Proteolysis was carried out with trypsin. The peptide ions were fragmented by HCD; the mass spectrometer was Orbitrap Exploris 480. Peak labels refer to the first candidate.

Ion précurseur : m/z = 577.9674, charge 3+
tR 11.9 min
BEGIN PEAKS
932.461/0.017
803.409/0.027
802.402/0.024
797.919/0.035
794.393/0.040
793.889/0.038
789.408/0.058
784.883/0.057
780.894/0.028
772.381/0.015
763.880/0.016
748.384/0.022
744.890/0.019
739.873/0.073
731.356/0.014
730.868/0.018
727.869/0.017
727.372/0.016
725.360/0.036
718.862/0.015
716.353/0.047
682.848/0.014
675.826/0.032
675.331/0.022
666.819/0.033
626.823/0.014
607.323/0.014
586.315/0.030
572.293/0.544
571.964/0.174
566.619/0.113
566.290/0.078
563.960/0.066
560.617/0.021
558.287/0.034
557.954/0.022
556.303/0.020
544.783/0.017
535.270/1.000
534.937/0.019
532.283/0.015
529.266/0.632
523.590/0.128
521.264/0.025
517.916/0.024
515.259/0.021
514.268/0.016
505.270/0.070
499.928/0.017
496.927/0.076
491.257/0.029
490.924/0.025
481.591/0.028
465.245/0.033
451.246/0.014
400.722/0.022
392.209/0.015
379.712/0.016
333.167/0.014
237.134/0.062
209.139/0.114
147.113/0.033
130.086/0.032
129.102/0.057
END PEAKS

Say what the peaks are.
147.113: y1 +K
803.409: y6
932.461: y7 +E
544.783: y8²⁺ +R
748.384: y11²⁺ +NHR
797.919: y12²⁺ +V
532.283: y12³⁺
237.134: b2 +HV
400.722: b6²⁺
465.245: b7²⁺ +E
607.323: b9²⁺ +QR
129.102: y1-H2O
130.086: y1-NH3
682.848: y10-NH3²⁺
739.873: y11-NH3²⁺
789.408: y12-NH3²⁺
333.167: b3-H2O
392.209: b6-NH3²⁺
727.372: b11-NH3²⁺
784.883: b12-NH3²⁺
209.139: a2
571.964: prec-H2O³⁺
572.293: prec-NH3³⁺
727.869: b11-NH3²⁺ isotope

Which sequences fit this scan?
HVNHRREQRWADK 99%